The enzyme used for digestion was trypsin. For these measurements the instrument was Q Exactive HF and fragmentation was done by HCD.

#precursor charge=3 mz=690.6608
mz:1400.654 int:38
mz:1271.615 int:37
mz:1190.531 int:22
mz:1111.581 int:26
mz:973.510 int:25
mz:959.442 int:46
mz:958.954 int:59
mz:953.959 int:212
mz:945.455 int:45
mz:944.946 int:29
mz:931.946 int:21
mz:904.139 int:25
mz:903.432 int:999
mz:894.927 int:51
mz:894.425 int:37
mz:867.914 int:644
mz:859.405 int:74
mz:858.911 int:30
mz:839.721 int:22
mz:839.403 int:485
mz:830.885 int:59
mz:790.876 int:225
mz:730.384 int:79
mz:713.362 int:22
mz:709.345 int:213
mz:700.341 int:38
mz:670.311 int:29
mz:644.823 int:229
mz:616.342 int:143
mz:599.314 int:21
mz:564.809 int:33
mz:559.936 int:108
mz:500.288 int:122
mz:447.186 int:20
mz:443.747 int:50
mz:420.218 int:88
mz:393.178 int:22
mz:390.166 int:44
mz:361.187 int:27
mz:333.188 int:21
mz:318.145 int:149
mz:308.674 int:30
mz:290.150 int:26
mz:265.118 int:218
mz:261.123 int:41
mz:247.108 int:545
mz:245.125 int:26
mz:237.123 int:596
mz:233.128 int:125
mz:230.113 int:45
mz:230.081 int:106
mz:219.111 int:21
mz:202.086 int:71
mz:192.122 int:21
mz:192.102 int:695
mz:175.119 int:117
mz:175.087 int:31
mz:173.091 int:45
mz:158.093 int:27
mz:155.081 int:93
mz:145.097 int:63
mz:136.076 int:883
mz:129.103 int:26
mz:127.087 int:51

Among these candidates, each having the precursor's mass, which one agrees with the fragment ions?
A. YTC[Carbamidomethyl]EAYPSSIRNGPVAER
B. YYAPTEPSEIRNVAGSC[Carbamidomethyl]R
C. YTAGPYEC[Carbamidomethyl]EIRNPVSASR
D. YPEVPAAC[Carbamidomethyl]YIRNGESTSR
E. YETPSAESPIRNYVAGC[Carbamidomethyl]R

YTAGPYEC[Carbamidomethyl]EIRNPVSASR, labeled C. Matched b and y ions by option: 4 for A, 2 for B, 18 for C, 4 for D and 2 for E.

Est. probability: 0.99
Ion assignments: 127.087 GP-CO internal; 136.076 immonium Y; 145.097 TA-CO internal; 155.081 GP internal; 158.093 y1-NH3; 173.091 TA internal; 175.119 y1; 230.113 TAG internal; 233.128 PY-CO internal; 237.123 a2; 245.125 y2-NH3; 247.108 b2-H2O; 261.123 PY internal; 265.118 b2; 308.674 y6++; 318.145 b3-H2O; 333.188 y3; 390.166 PYE internal; 393.178 b4; 420.218 y4; 443.747 y8++; 447.186 GPYE internal; 500.288 y9++; 564.809 y10++; 599.314 y6-NH3; 616.342 y6; 644.823 y11++; 700.341 y12-H2O++; 709.345 y12++; 713.362 y7-NH3; 730.384 y7; 790.876 y13++; 830.885 y14-NH3++; 839.403 y14++; 858.911 y15-H2O++; 859.405 y15-NH3++; 867.914 y15++; 894.425 y16-H2O++; 894.927 y16-NH3++; 903.432 y16++; 944.946 y17-H2O++; 945.455 y17-H2O++ 13C; 953.959 y17++; 1111.581 y10-NH3; 1271.615 y11-NH3; 1400.654 y12-NH3